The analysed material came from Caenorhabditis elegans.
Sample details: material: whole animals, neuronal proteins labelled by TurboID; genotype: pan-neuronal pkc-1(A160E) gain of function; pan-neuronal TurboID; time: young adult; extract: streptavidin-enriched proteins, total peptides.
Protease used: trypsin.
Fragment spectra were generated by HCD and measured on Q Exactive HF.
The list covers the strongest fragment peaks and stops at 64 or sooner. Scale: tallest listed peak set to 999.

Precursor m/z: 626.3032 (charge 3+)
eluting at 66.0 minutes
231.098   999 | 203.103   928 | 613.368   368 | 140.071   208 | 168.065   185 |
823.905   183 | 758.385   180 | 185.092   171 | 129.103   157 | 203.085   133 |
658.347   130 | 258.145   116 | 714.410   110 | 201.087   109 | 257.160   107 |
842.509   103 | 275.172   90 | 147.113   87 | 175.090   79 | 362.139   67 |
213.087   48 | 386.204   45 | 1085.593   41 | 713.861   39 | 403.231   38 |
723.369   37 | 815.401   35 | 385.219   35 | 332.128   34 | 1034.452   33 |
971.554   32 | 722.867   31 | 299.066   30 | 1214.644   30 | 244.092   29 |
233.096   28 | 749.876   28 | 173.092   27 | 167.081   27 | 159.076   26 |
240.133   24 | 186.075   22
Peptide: TEMAETENEKTPLQQK, probability 99%
Chemical formula: C77H129N21O31S | Bond coverage: 13 of 15 | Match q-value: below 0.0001 | Source protein: Calcium-transporting ATPase (sca-1, G5EEK8) | Neutral mass: 1875.888 Da | Order not shown by the fragments: T1-E2, P12-L13
Assignments: 147.113 -> y1 | 275.172 -> y2 | 403.231 -> y3 | 613.368 -> y5 | 714.410 -> y6 | 842.509 -> y7 | 971.554 -> y8 | 1085.593 -> y9 | 1214.644 -> y10 | 658.347 -> y11 2+ | 722.867 -> y12 2+ | 758.385 -> y13 2+ | 823.905 -> y14 2+ | 231.098 -> b2 | 362.139 -> b3 | 129.103 -> y1-H2O | 257.160 -> y2-H2O | 258.145 -> y2-NH3 | 385.219 -> y3-H2O | 386.204 -> y3-NH3 | 713.861 -> y12-H2O 2+ | 749.876 -> y13-NH3 2+ | 815.401 -> y14-NH3 2+ | 213.087 -> b2-H2O | 203.103 -> a2 | 173.092 -> internal AE-CO | 175.090 -> internal MA-CO | 201.087 -> internal AE | 203.085 -> internal MA | 244.092 -> internal EN | 332.128 -> internal EMA | 723.369 -> y12 2+ isotope